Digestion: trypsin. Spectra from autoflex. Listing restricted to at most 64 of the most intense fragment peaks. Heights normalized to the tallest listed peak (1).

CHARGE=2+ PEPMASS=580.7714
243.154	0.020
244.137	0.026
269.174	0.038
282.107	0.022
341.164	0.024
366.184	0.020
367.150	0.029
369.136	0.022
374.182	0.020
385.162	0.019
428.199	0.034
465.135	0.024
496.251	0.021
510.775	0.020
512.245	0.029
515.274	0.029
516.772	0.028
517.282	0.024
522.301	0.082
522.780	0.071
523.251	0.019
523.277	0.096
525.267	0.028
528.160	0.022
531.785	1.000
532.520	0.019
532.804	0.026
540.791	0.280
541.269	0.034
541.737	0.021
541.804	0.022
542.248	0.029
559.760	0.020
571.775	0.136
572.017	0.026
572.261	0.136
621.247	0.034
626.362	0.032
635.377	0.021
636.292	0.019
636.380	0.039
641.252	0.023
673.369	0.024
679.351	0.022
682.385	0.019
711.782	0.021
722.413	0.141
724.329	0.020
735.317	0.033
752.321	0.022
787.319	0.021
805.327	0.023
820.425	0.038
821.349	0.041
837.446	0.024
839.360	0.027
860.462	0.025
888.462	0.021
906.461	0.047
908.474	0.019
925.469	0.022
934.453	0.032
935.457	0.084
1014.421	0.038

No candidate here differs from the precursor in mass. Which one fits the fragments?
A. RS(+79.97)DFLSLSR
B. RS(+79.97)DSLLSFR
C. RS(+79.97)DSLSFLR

Candidate B. Match counts for b and y ions: 2 for A, 6 for B and 4 for C.

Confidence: almost certain
Assignments: y4 at 522.301, y5 at 635.377, y6 at 722.413, y7 at 837.446, b6 at 752.321, b7 at 839.360, y7-NH3 at 820.425, y8-H3PO4 at 906.461, b5-H3PO4 at 541.269, b5-H2O at 621.247, b6-NH3 at 735.317, b7-H2O at 821.349, b8-H3PO4 at 888.462, a6 at 724.329, precursor-H3PO4++ at 531.785, precursor-H2O++ at 571.775, precursor-NH3++ at 572.261